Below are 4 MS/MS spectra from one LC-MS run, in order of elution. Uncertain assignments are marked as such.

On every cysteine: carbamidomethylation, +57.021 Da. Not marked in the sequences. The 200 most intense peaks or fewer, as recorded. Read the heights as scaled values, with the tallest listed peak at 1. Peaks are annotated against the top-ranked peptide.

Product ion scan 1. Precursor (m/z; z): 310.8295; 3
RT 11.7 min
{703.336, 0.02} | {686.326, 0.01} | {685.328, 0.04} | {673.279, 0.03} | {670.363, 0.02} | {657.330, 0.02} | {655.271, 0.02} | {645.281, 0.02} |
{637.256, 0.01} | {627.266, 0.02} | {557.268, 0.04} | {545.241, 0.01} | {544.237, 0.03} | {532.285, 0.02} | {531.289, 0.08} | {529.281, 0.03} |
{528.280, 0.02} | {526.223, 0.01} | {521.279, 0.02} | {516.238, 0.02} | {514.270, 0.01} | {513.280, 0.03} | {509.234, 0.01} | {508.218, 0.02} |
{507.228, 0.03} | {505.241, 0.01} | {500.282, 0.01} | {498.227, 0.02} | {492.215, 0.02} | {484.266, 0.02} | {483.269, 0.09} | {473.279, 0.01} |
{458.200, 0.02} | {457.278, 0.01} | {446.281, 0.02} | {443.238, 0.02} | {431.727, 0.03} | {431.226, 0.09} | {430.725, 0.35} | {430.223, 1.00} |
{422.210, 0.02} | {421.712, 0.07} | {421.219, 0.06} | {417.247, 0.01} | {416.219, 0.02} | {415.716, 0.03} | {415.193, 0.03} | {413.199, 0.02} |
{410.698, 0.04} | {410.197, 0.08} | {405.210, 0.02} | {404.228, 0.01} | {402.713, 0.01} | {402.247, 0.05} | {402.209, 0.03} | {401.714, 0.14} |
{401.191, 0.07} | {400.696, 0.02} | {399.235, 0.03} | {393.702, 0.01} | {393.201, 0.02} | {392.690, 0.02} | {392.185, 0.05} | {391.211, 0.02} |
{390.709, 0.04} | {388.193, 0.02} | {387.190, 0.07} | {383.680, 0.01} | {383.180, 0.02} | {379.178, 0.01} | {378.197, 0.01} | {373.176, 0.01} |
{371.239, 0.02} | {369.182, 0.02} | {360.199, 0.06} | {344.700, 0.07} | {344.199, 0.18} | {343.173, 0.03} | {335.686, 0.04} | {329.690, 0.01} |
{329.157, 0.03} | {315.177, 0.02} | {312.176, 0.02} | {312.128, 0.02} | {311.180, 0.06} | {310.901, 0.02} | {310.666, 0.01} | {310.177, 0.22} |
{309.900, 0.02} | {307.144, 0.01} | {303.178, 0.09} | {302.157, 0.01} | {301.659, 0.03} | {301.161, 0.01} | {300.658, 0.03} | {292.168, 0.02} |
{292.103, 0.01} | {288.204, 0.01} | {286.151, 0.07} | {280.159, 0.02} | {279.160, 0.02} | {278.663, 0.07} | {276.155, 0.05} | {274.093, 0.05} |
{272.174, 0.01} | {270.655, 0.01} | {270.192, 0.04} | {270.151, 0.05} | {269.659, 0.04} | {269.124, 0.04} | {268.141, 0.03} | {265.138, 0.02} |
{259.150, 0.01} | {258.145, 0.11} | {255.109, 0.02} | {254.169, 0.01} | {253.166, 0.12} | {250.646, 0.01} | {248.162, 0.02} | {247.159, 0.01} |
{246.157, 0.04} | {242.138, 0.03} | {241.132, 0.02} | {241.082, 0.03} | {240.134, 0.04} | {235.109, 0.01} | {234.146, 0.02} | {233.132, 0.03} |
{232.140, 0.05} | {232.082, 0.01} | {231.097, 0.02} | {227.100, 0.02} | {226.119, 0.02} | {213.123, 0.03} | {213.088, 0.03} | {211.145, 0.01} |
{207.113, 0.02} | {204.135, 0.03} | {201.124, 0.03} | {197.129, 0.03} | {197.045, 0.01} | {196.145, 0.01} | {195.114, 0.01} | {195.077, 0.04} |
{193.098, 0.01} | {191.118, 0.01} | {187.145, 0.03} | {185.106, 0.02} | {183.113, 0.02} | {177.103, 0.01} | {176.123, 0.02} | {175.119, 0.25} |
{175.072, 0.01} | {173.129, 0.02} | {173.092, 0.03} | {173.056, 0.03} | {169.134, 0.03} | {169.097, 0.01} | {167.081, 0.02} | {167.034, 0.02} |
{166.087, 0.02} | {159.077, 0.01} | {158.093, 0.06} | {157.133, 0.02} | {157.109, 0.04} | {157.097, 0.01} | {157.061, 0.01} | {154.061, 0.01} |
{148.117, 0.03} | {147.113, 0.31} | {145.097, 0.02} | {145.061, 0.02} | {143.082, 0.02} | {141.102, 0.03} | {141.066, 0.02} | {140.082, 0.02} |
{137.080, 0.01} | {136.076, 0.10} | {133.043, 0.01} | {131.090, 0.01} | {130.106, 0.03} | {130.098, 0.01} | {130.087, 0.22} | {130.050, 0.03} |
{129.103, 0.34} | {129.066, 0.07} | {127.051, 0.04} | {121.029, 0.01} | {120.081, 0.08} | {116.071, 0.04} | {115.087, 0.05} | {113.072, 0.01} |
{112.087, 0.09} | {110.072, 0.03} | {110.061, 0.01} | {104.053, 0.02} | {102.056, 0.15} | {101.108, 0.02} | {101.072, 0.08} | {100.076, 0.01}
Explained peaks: 175.12: y1; 303.18: y2; 402.25: y3; 531.29: y4; 344.20: y5^2+; 401.71: y6^2+; 430.22: y7^2+; 129.07: b2; 157.11: y1-H2O; 158.09: y1-NH3; 286.15: y2-NH3; 513.28: y4-H2O; 670.36: y5-NH3; 335.69: y5-NH3^2+; 393.20: y6-NH3^2+; 421.22: y7-H2O^2+; 421.71: y7-NH3^2+; 101.07: a2; 329.16: GDR internal; 458.20: GDRE internal; 102.06: immonium E; 112.09: immonium R-NH3; 176.12: y1 isotope; 344.70: y5^2+ isotope; 393.70: y6-NH3^2+ isotope; 422.21: y7-NH3^2+ isotope; 430.73: y7^2+ isotope; 431.23: y7^2+ 2nd isotope; 431.73: y7^2+ 3rd isotope
Interpretation: AGDREVQR [99%]
Mass error: -1.3 ppm
Species: Homo sapiens

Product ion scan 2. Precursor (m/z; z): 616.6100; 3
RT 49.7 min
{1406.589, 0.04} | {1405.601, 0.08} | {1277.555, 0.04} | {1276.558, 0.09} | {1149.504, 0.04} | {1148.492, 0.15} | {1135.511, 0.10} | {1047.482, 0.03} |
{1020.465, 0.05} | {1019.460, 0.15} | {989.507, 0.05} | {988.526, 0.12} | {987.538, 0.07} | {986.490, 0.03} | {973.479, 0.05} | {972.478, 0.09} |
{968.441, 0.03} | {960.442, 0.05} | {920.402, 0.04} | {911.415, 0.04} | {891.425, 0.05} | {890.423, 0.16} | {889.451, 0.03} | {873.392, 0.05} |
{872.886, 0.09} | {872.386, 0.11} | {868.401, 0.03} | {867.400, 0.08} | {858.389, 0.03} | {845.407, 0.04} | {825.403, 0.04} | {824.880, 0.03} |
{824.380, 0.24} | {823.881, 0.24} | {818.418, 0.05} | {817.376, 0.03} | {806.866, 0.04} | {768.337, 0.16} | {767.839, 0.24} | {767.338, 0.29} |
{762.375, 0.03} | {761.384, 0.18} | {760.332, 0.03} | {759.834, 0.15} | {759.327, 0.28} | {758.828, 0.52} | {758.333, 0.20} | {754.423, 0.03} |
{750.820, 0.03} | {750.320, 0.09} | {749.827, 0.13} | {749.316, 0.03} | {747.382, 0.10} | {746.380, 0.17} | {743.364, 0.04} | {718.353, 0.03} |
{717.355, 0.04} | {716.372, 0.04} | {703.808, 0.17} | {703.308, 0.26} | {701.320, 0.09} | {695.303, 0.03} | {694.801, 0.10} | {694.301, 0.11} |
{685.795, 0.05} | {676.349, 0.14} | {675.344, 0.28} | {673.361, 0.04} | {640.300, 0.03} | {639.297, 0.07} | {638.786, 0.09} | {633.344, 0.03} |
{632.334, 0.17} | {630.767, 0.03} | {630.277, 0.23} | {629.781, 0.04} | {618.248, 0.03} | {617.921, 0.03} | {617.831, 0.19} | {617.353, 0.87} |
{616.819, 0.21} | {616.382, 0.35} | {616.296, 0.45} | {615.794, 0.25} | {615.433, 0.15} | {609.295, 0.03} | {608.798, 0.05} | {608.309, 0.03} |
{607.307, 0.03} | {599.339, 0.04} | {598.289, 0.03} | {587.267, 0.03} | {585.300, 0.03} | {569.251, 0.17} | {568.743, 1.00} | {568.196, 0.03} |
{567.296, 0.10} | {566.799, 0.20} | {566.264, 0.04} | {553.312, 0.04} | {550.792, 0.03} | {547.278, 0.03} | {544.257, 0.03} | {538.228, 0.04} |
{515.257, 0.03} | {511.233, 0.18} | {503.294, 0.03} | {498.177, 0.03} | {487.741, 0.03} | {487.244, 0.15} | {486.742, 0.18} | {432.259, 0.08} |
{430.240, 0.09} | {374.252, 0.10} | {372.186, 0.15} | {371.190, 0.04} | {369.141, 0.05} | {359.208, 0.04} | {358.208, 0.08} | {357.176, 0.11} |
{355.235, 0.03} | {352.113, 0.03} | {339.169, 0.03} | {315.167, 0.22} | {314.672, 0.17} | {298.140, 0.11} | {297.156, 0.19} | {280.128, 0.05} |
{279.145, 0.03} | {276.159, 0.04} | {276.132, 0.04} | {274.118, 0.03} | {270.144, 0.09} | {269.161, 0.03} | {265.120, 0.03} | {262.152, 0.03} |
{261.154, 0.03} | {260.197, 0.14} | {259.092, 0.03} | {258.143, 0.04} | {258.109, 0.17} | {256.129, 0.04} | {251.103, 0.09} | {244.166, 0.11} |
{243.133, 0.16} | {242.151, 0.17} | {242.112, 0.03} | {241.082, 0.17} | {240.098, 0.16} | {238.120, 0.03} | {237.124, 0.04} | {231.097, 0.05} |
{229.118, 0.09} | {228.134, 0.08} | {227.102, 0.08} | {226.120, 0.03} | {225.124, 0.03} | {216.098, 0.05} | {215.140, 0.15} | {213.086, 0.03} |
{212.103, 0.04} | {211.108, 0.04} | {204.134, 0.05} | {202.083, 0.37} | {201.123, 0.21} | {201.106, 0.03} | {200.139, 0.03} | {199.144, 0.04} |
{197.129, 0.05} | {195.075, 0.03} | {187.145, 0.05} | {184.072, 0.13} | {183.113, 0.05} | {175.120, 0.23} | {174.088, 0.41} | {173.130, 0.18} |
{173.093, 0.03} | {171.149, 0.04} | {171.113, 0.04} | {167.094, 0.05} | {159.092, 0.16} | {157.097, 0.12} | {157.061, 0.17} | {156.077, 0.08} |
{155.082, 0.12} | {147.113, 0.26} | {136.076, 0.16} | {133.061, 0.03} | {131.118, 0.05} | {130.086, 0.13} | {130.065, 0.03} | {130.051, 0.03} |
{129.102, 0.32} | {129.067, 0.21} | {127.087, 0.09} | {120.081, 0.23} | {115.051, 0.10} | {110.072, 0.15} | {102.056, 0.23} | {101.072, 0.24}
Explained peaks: 147.11: y1; 374.25: y3; 503.29: y4; 632.33: y5; 761.38: y6; 890.42: y7; 1019.46: y8; 1276.56: y10; 638.79: y10^2+; 1405.60: y11; 703.31: y11^2+; 767.34: y12^2+; 823.88: y13^2+; 867.40: y14^2+; 202.08: b2; 315.17: b3; 129.10: y1-H2O; 130.09: y1-NH3; 743.36: y6-H2O; 372.19: y6-H2O^2+; 629.78: y10-H2O^2+; 630.28: y10-NH3^2+; 694.30: y11-H2O^2+; 758.33: y12-H2O^2+; 758.83: y12-NH3^2+; 858.39: y14-H2O^2+; 184.07: b2-H2O; 297.16: b3-H2O; 298.14: b3-NH3; 174.09: a2; 101.07: immonium Q; 102.06: immonium E; 694.80: y11-H2O^2+ isotope; 695.30: y11-H2O^2+ 2nd isotope; 703.81: y11^2+ isotope; 759.33: y12-NH3^2+ isotope; 759.83: y12-NH3^2+ 2nd isotope; 760.33: y12-NH3^2+ 3rd isotope; 767.84: y12^2+ isotope; 768.34: y12^2+ 2nd isotope; 824.38: y13^2+ isotope; 824.88: y13^2+ 2nd isotope; 891.43: y7 isotope; 1020.47: y8 isotope; 1277.56: y10 isotope
Interpretation: NSLQEQQ(deam)EEEEEARK [70%] or NSLQEQ(deam)QEEEEEARK [30%]
Too few site-determining ions to place the modification firmly.
Species: Homo sapiens

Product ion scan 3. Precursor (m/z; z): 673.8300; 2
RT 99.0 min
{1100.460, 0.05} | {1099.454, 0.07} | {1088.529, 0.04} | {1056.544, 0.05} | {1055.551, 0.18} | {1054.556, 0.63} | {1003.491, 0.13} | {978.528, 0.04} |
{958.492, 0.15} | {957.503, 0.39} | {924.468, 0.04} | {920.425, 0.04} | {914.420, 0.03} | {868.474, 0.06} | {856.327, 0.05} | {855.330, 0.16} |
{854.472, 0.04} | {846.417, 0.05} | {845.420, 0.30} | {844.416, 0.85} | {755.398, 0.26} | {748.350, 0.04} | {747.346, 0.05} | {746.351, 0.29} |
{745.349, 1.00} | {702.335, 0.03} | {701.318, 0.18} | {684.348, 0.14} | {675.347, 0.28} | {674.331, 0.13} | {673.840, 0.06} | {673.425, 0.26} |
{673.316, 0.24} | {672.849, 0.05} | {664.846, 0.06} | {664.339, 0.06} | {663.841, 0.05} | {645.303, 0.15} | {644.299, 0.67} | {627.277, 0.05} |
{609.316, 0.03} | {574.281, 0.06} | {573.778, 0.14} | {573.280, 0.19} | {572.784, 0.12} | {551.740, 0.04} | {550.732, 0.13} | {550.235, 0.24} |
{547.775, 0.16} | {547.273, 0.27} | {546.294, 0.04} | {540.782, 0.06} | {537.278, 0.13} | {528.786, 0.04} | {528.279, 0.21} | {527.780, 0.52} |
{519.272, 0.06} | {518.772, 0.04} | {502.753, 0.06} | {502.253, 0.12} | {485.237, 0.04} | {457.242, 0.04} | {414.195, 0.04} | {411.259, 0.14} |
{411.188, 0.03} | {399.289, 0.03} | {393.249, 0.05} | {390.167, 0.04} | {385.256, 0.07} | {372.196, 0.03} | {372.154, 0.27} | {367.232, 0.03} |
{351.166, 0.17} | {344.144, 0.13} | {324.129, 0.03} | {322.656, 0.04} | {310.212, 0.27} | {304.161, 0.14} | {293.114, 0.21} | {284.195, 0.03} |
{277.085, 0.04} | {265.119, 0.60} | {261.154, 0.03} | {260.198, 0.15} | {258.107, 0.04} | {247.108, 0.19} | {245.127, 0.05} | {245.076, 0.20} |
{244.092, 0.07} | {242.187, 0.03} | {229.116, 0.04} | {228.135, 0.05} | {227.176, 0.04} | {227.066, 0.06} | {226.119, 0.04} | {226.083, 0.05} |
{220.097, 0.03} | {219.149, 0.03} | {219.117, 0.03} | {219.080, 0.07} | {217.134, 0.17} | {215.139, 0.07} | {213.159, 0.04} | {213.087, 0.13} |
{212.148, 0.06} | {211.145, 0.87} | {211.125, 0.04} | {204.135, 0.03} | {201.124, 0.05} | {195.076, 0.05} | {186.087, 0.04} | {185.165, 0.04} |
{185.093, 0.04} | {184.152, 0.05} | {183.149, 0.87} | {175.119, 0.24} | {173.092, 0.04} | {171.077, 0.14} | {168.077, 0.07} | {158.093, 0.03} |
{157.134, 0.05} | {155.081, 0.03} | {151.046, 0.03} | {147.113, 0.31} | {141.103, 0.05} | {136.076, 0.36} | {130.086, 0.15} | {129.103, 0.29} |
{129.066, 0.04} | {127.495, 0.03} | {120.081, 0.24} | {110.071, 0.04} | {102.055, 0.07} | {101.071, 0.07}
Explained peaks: 175.12: y1; 304.16: y2; 644.30: y5; 322.66: y5^2+; 745.35: y6; 844.42: y7; 957.50: y8; 1054.56: y9; 527.78: y9^2+; 609.32: y10^2+; 293.11: b2; 390.17: b3; 158.09: y1-NH3; 627.28: y5-NH3; 414.20: y7-NH3^2+; 518.77: y9-H2O^2+; 519.27: y9-NH3^2+; 372.15: b3-H2O; 485.24: b4-H2O; 102.06: a1; 265.12: a2; 183.15: PL-CO internal; 185.17: LV-CO internal; 201.12: VT internal; 211.15: PL internal; 213.16: LV internal; 226.08: NE-H2O internal; 244.09: NE internal; 310.21: PLV internal; 411.26: PLVT internal; 136.08: immonium Y; 184.15: PL-CO internal isotope; 212.15: PL internal isotope; 528.28: y9^2+ isotope; 528.79: y9^2+ 2nd isotope; 645.30: y5 isotope; 746.35: y6 isotope; 845.42: y7 isotope; 846.42: y7 2nd isotope; 1055.55: y9 isotope
Interpretation: Q(deam)YPLVTPNEER [99%]
Mass error: -4.4 ppm
Species: Homo sapiens

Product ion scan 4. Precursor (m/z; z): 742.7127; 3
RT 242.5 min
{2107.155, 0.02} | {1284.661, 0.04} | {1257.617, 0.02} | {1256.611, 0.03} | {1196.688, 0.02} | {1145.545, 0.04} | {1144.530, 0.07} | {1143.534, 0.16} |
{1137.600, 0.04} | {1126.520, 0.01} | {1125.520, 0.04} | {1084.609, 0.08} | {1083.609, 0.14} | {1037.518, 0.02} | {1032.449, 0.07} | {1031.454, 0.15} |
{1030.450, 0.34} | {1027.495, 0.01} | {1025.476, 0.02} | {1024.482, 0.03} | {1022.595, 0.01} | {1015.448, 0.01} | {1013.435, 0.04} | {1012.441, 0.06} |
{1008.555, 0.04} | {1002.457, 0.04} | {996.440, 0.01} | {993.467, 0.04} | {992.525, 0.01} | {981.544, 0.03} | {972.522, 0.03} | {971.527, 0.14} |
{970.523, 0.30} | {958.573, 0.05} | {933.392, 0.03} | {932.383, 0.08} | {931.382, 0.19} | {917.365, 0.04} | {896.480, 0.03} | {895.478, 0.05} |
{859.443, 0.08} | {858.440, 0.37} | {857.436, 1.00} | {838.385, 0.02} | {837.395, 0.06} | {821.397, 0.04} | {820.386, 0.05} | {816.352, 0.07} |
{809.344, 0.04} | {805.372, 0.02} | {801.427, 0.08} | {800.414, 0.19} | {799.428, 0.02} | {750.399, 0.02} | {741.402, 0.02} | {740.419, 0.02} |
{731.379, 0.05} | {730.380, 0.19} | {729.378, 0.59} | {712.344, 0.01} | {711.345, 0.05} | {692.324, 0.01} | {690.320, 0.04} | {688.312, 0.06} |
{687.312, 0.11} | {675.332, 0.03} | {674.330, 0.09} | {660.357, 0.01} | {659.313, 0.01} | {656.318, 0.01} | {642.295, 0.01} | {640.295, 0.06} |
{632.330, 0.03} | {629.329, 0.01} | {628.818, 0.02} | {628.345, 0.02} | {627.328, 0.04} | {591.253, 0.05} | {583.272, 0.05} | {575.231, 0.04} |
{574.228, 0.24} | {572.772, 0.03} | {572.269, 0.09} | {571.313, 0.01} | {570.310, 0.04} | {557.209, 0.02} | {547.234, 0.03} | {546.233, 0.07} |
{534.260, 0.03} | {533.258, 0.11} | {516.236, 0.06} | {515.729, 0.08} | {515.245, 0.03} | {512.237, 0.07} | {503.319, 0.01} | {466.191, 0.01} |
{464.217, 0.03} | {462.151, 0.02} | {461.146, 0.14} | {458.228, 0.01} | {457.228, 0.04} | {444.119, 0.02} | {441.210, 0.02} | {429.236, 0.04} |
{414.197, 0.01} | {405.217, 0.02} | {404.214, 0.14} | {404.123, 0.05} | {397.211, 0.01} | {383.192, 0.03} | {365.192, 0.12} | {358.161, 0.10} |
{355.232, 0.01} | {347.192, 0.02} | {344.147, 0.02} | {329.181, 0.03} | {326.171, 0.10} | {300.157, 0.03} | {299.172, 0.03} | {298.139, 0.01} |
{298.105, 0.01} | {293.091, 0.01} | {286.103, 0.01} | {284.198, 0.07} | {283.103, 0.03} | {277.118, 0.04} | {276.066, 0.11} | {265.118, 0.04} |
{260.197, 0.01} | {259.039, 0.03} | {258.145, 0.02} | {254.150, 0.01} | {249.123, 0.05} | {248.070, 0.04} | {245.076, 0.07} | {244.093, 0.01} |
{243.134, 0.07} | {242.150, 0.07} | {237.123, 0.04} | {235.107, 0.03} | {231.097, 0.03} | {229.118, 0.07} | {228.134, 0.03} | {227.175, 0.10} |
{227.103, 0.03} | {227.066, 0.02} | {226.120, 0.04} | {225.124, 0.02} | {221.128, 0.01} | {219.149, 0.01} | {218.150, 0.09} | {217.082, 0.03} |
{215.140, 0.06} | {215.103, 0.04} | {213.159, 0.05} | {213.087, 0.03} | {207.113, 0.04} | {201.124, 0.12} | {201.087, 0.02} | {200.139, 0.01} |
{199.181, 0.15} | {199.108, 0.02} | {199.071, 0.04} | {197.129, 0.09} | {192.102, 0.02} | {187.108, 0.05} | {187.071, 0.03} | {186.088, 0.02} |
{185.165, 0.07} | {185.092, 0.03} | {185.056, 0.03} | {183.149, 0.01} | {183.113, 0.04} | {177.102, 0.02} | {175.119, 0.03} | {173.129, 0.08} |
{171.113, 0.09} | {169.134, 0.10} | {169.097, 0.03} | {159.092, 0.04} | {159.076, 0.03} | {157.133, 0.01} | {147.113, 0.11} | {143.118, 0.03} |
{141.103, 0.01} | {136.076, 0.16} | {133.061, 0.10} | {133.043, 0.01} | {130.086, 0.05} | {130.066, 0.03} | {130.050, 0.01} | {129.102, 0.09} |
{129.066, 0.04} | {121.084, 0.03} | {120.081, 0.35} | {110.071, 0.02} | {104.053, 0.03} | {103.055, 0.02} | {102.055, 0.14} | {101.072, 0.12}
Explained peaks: 147.11: y1; 218.15: y2; 347.19: y3; 404.21: y4; 533.26: y5; 632.33: y6; 729.38: y7; 365.19: y7^2+; 800.41: y8; 857.44: y9; 970.52: y10; 1083.61: y11; 1196.69: y12; 276.07: b2; 404.12: b3; 461.15: b4; 574.23: b5; 687.31: b6; 816.35: b7; 931.38: b8; 1030.45: b9; 1143.53: b10; 1256.61: b11; 129.10: y1-H2O; 130.09: y1-NH3; 200.14: y2-H2O; 201.12: y2-NH3; 329.18: y3-H2O; 515.25: y5-H2O; 444.12: b4-NH3; 1012.44: b9-H2O; 1125.52: b10-H2O; 248.07: a2; 546.23: a5; 1002.46: a9; 129.07: GA internal; 141.10: AP-CO internal; 143.12: GI-CO internal; 159.08: EG-CO internal; 169.10: AP internal; 169.13: PV-CO internal; 171.11: GI internal; 185.17: VI-CO internal; 186.09: QG internal; 187.07: EG internal; 187.11: DV-CO internal; 197.13: PV internal; 199.18: II-CO internal; 201.09: EA internal; 213.16: VI internal; 215.10: DV internal; 215.14: IE-CO internal; 217.08: ED-CO internal; 225.12: IE-H2O internal; 226.12: GAP internal; 227.07: ED-H2O internal; 227.18: II internal; 229.12: VE internal; 242.15: LGA internal; 243.13: IE internal; 245.08: ED internal; 284.20: GII internal; 299.17: QGI internal; 326.17: PVE internal; 344.15: EDV internal; 355.23: LLGA internal; 358.16: IED internal; 383.19: PVEG internal; 397.21: APVE internal; 457.23: IEDV internal; 512.24: PVEGE internal; 583.27: PVEGEA internal; 101.07: immonium Q; 102.06: immonium E; 133.04: immonium C(cam); 405.22: y4 isotope; 458.23: IEDV internal isotope; 462.15: b4 isotope; 534.26: y5 isotope; 547.23: a5 isotope; 575.23: b5 isotope; 688.31: b6 isotope; 730.38: y7 isotope; 731.38: y7 2nd isotope; 858.44: y9 isotope; 859.44: y9 2nd isotope; 932.38: b8 isotope; 933.39: b8 2nd isotope; 971.53: y10 isotope; 972.52: y10 2nd isotope; 1013.44: b9-H2O isotope; 1031.45: b9 isotope; 1032.45: b9 2nd isotope; 1084.61: y11 isotope; 1126.52: b10-H2O isotope; 1144.53: b10 isotope; 1257.62: b11 isotope
Interpretation: DCQGIIEDVILLGAPVEGEAK [99%]
Mass error: -3.9 ppm
Species: Homo sapiens

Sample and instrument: Sample organism: Homo sapiens. The sample: material: cells; extract: HLA class I bound peptides (immunoprecipitation); fraction: SCX fraction 1. Fragmentation method: HCD.